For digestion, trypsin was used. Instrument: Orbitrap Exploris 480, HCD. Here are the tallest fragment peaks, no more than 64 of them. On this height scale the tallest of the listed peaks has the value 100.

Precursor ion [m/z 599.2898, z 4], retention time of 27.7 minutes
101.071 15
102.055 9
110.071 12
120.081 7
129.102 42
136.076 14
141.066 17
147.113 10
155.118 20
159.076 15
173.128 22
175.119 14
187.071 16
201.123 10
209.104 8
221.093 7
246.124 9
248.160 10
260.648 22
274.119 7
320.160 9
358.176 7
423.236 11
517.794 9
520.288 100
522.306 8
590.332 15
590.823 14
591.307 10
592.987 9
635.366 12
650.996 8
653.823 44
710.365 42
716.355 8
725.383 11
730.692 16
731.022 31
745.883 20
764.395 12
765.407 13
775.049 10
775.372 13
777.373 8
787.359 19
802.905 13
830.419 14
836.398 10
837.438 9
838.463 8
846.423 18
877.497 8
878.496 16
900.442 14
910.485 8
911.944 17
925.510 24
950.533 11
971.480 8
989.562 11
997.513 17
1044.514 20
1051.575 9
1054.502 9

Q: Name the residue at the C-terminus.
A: The residue is arginine (R).

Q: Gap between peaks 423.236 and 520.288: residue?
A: Taking the difference yields 97.052, in agreement with proline (P), residue mass 97.053.

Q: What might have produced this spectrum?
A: ADQEKMSNALGRLSEEDPTFR, probability 0.99

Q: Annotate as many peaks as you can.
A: 101.07 -> immonium Q, 102.06 -> immonium E, 120.08 -> immonium F, 159.08 -> a2, 175.12 -> y1, 187.07 -> b2, 260.65 -> y4 2+, 423.24 -> y3, 520.29 -> y4, 651.00 -> y17 3+, 653.82 -> y11 2+, 710.37 -> y12 2+, 745.88 -> y13 2+, 802.91 -> y14 2+, 846.42 -> y15 2+, 911.94 -> y16 2+

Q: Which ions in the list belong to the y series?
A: y1, y3, y4, y11, y12, y13, y14, y15, y16 and y17.

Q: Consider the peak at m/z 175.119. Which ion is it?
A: m/z: 175.119 | Ion: y1 | Description: the last residue (R), charge 1+